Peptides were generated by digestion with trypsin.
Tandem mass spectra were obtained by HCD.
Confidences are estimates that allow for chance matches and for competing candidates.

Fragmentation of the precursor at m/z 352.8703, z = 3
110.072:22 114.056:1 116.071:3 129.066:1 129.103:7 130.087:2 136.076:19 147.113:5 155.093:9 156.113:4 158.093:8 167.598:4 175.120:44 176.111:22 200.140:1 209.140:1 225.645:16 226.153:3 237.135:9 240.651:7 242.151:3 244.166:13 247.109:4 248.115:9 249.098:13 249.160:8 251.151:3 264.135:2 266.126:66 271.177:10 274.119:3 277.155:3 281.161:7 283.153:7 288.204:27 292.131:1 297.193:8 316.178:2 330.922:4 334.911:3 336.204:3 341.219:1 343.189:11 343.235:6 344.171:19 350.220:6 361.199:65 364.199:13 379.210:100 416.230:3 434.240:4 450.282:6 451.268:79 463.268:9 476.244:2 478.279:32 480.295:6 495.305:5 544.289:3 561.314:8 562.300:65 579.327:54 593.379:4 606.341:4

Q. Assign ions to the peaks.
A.
110.07,immonium H
136.08,immonium Y
158.09,y1-NH3+
175.12,y1+
242.15,int QI
248.12,b2-H2O+
249.10,b2-NH3+
249.16,int YL-CO
264.14,int QY-CO
266.13,b2+
271.18,y2-NH3+
277.16,int YL
288.20,y2+
292.13,int QY
341.22,int QIV
361.20,b3-H2O+
379.21,b3+
434.24,y3-NH3+
450.28,a4+
451.27,y3+
478.28,b4+
561.31,y4-H2O+
562.30,y4-NH3+
579.33,y4+
606.34,b5+

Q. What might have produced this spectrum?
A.
* HQIVQYLR (0.99)

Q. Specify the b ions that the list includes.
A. b2, b3, b4 and b5.

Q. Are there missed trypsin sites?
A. The peptide contains none.

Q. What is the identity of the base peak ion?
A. m/z 379.210 represents b3+, namely the first 3 residues (HQI), charge 1+.

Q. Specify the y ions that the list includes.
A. y1, y2, y3 and y4.